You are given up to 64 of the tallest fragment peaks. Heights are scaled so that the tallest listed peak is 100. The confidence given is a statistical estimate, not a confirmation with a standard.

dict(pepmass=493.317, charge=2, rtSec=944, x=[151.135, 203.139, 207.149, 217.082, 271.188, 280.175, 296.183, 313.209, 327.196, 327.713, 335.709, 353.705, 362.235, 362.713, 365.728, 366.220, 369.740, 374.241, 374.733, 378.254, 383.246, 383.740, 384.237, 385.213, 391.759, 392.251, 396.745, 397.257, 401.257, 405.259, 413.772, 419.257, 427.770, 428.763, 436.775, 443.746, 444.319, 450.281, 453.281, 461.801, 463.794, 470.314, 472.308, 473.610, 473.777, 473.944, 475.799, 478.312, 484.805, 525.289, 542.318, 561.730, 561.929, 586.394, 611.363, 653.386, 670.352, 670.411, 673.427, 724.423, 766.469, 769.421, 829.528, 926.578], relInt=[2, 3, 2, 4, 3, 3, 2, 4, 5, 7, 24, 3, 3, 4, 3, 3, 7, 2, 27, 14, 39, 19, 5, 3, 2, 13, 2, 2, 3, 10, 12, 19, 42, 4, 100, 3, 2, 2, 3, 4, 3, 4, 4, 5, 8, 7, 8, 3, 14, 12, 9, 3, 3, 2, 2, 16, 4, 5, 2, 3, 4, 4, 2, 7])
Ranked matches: {"RRSAAKIAL": "99%"}
Chemical formula: C42H80N16O11; Monoisotopic mass: 984.6192 Da; Share of listed intensity explained: 43%; Bonds covered: 7 of 8; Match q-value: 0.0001; Protein: LIX1-like protein (LIX1L, Q8IVB5); Protein positions: 161-169; Species: Homo sapiens; Stretches of unproven order: none
Identified fragments:
ion	m/z
y2	203.139
b2-NH3	296.183
b2	313.209
b6-NH3++	327.196
b6++	335.709
b7-H2O++	383.246
b7-NH3++	383.740
b7++	392.251
b8-NH3++	419.257
b8++	427.770
y4	444.319
p-NH3++	484.805
b5-NH3	525.289
b5	542.318
y6	586.394
b6-NH3	653.386
b6	670.411
y7	673.427
b7-NH3	766.469
y8	829.528

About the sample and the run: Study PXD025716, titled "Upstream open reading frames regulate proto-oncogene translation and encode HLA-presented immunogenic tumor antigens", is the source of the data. Species of origin: Homo sapiens. Conditions of this sample: material: CD34-enriched hematopoietic progenitor cells from mobilized blood; clinical group: benign (no hematological malignancy); extract: HLA class I peptides (W6/32 immunoaffinity); method: nano-LC-MS/MS, Orbitrap Fusion Lumos, CID, positive. The analysis was done without digesting the sample with a protease. These are CID spectra.